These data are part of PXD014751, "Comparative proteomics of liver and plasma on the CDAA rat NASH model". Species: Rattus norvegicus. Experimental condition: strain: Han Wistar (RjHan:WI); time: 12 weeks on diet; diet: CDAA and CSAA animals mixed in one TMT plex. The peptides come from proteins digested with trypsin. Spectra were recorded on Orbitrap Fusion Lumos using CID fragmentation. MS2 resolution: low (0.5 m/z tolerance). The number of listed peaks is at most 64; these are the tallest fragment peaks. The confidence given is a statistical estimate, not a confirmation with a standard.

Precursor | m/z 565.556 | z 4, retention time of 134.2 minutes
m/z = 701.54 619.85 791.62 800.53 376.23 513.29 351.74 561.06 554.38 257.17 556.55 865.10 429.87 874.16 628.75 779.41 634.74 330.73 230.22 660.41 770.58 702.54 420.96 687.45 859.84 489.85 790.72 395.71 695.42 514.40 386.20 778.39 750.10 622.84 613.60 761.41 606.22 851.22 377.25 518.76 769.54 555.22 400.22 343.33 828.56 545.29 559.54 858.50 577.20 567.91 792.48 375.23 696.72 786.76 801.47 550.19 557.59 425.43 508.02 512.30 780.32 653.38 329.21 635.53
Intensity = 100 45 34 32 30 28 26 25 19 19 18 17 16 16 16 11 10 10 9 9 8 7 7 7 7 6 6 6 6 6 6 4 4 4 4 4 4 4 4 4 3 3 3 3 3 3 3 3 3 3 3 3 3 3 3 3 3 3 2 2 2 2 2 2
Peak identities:
701.54  b7^2
619.85  b6^2
791.62  b9-H2O^2
800.53  b9^2
376.23  y1
513.29  y2
351.74  b2^2
561.06  precursor-H2O^4
554.38  b5^2
257.17  y2^2
865.10  b10-H2O^2
429.87  y5^2
874.16  b10^2
628.75  b11^3
779.41  y10^2
330.73  y3^2
660.41  y3
514.40  y2 isotope
761.41  y4
377.25  y1 isotope
858.50  y5
ID: [TMT6plex]-K[TMT6plex]DFEEMYPTFHK[TMT6plex] 0.99
PTMs: a TMT 6/10/11-plex tag on the N-terminus, a TMT 6/10/11-plex tag on K1 and a TMT 6/10/11-plex tag on K12 | Molecular formula: C97[13C]12H162N19[15N]3O27S | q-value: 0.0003 | Protein match: L-gulonolactone oxidase (Gulo, P10867) | Residues: 405-416 | Organism: Rattus norvegicus